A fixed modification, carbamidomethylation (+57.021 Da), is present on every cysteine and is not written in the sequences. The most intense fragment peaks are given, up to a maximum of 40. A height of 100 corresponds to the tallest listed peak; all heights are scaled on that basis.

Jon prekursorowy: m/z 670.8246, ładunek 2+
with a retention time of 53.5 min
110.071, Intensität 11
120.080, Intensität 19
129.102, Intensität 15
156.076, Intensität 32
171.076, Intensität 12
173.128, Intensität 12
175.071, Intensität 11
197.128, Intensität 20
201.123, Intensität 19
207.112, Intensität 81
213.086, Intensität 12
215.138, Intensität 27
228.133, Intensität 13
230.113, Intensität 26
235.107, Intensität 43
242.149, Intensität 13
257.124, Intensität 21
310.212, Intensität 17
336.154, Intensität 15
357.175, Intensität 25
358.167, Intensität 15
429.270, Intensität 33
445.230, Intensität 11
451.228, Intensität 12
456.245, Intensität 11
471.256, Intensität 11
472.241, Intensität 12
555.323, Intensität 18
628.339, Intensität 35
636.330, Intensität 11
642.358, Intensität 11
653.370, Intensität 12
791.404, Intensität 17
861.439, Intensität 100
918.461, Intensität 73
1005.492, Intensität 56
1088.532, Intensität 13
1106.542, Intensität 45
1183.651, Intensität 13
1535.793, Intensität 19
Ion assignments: y6 at 636.330, y9 at 861.439, y10 at 918.461, y11 at 1005.492, y12 at 1106.542, b2 at 235.107, b3 at 336.154, y2-H2O at 175.071, y12-H2O at 1088.532, a2 at 207.112, int(IS-CO) at 173.128, int(IS) at 201.123, immonium F at 120.080
Suggested sequence: SFTSGPGARISSSS 0.90
Molecular formula: C55H89N17O22
Error: -1.6 ppm
Backbone bonds with an ion: 5 of 13
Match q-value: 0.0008
Protein: Keratin, type II cytoskeletal 8 (Krt8, P11679)
Position in protein: 24-37
Organism: Mus musculus

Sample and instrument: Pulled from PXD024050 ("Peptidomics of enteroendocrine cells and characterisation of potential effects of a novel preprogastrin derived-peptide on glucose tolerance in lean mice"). The biological source of the sample is Mus musculus. There was no protease digestion in this experiment. Spectra were acquired on Q Exactive.